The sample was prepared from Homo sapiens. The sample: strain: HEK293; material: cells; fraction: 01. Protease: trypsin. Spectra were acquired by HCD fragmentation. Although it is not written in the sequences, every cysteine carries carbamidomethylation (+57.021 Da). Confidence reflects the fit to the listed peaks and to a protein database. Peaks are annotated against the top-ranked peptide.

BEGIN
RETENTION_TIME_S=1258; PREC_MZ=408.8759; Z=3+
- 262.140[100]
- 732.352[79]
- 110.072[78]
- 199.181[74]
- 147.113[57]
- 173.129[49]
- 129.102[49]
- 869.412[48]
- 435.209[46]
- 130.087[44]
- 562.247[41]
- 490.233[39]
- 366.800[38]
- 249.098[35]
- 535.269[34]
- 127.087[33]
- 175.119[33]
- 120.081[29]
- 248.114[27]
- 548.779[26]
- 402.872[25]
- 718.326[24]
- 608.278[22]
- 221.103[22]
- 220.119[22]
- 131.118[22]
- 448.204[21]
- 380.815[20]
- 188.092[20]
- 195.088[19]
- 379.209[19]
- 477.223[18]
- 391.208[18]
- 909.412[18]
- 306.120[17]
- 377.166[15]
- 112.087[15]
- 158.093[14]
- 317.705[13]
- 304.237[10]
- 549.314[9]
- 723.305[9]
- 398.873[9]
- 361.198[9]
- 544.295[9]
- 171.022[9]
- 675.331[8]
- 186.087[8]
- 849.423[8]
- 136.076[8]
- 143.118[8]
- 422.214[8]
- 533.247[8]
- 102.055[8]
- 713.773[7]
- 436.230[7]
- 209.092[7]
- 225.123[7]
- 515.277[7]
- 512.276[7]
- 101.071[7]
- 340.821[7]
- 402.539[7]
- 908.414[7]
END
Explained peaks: {"y1": 147.113, "y2": 262.140, "y3": 377.166, "y4": 448.204, "y5": 562.247, "y6": 675.331, "y7": 732.352, "y8": 869.412, "y8^2+": 435.209, "b5": 549.314, "y1-H2O": 129.102, "y1-NH3": 130.087, "y9-H2O^2+": 490.233, "a2": 199.181, "prec-NH3^3+": 402.872, "int(NA-CO)": 158.093, "int(NA)": 186.087, "int(HG)": 195.088, "int(LQH)": 379.209, "int(HGIN)": 422.214, "int(LQHG)": 436.230, "imm. Q": 101.071, "imm. H": 110.072}
Peptide call: LLQHGINADDK at M+1 [medium, 75%] or LLQ[+0.9840]HGINADDK [very low, 15%]
Species: Homo sapiens | Measured neutral mass: 1223.606 Da (M+1 peak)